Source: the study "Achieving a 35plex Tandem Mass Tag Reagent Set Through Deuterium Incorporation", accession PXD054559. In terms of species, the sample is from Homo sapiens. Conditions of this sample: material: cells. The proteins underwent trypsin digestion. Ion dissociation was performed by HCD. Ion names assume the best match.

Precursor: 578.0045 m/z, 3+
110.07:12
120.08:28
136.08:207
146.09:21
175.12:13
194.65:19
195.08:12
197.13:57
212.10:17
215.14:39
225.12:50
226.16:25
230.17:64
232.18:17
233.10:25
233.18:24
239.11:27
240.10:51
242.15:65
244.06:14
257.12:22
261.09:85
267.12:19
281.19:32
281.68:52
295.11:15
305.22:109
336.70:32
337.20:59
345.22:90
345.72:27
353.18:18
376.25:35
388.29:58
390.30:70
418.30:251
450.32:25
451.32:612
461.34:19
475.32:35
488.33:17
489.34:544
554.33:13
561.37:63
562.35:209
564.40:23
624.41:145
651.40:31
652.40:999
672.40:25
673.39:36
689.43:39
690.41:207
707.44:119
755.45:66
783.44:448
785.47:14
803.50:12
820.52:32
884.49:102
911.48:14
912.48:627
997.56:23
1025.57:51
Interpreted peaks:
652.40,b3
912.48,b5
451.32,y1
489.34,b2
783.44,b4
418.30,b1
562.35,y2-NH3
690.41,y3-NH3
136.08,imm(Y)
624.41,a3
707.44,y3
305.22,tag ion
884.49,a5
261.09,int(ME)
390.30,a1
755.45,a4
242.15,int(LQ)
561.37,y2-H2O
281.68,y2-NH3++
1025.57,b6
689.43,y3-H2O
820.52,y4
226.16,y1++
233.10,int(ME-CO)
257.12,int(QQ)
461.34,a2
267.12,int(YM-CO)
295.11,int(YM)
803.50,y4-NH3
Leading candidate: (+304.21)-LAYMELQQK(+304.21) (99%)
Calculated monoisotopic mass: 1730.9886 Da | Mass error: +1.8 ppm | Intensity explained: 83% | Protein: Centromere protein F (CENPF, P49454) | Protein positions: 698-706 | Observed mass: 1730.992 Da | Order taken from the database: none